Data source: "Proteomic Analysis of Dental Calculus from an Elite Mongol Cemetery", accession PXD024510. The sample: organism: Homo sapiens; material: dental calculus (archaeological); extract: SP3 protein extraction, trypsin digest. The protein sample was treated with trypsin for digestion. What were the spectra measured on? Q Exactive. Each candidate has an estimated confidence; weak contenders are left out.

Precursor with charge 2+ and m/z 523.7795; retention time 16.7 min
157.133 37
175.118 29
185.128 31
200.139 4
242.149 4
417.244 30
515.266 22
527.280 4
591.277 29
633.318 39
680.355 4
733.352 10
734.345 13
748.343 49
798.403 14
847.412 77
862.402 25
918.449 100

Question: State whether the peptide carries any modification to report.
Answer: None.

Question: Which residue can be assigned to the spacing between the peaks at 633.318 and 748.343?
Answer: The distance between the peaks is 115.025, which fits the residue mass of aspartate (D), 115.027.

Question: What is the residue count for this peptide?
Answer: Peptide length = 9 residues.

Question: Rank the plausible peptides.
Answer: KAVDTDLER
Probability correct: 99%
Other possibilities: none

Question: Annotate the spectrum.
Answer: 175.118 y1; 200.139 b2; 417.244 y3; 515.266 p-NH3 2+; 633.318 y5; 748.343 y6; 847.412 y7; 918.449 y8

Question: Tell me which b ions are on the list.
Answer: b2.

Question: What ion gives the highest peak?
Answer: At m/z 918.449: y8, corresponding to the last 8 residues (AVDTDLER), charge 1+.

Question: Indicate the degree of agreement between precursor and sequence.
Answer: Calculation gives m/z 523.7775, hence an error of +3.9 ppm.

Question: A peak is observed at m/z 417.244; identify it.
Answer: mz=417.244; ion=y3; description=the last 3 residues (LER), charge 1+